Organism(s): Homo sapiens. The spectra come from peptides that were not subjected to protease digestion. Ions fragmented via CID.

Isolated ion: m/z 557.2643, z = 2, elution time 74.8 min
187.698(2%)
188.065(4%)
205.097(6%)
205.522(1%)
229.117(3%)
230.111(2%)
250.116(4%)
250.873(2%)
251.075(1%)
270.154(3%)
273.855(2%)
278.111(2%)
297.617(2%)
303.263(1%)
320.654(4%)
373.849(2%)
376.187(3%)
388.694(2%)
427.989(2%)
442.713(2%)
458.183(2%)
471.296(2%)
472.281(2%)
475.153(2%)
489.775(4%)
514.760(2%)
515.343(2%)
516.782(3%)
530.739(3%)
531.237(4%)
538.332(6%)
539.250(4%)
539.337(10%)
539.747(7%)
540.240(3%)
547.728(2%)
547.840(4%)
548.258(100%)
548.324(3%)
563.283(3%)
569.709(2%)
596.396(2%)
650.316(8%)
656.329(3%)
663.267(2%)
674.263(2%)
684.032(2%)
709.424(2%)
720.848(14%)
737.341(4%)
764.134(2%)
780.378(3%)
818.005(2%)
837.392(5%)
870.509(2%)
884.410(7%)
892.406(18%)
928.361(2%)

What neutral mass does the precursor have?
1112.514 Da, obtained as 2 × (m/z − 1.00728).

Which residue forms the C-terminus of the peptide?
Residue: tryptophan (W).

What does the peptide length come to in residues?
It has 9 residues.

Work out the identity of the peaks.
205.097 y1 | 563.283 y4 | 650.316 y5 | 737.341 y6 | 884.410 y7 | 442.713 y7(2+) | 230.111 b2 | 780.378 b7 | 892.406 b8-17 | 548.258 p-18(2+)

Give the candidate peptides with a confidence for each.
- QTFSSKTEW - 99%

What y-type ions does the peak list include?
y1, y4, y5, y6 and y7.

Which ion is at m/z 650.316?
The ion observed at m/z 650.316 is y5. It represents the last 5 residues (SKTEW), charge 1+.

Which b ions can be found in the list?
b2 and b7.

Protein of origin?
Pre-mRNA-processing-splicing factor 8 (PRPF8, Q6P2Q9), residues 2065 to 2073.